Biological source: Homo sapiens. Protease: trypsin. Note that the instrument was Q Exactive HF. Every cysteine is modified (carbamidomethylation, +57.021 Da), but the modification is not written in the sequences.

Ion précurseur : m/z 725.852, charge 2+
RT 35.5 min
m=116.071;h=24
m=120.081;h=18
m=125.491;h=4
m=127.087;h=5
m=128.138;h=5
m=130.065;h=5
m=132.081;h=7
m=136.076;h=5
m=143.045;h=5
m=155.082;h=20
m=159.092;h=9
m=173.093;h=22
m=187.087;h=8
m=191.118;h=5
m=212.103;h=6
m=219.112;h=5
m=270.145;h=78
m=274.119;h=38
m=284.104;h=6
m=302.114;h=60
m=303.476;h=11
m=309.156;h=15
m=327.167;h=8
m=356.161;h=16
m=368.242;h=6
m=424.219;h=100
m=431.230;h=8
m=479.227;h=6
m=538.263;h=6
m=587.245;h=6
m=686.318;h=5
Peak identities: y1 (116.071); y2 (173.093); y3 (270.145); y4 (327.167); y5 (424.219); y6 (538.263); b2 (302.114); b5 (587.245); b6 (686.318); y2-H2O (155.082); y4-H2O (309.156); b2-H2O (284.104); a2 (274.119); int(NP) (212.103); W immonium (159.092)
Plausible peptides:
* DWIDGVLNNPGPGP (firm)
Formula: C65H95N17O21
Theoretical neutral mass: 1449.6888 Da
Share of listed intensity explained: 77%
Cleavages seen: 9 of 13
Protein match: Azurocidin (AZU1, P20160)
Species: Homo sapiens
Termini: one end was not made by the enzyme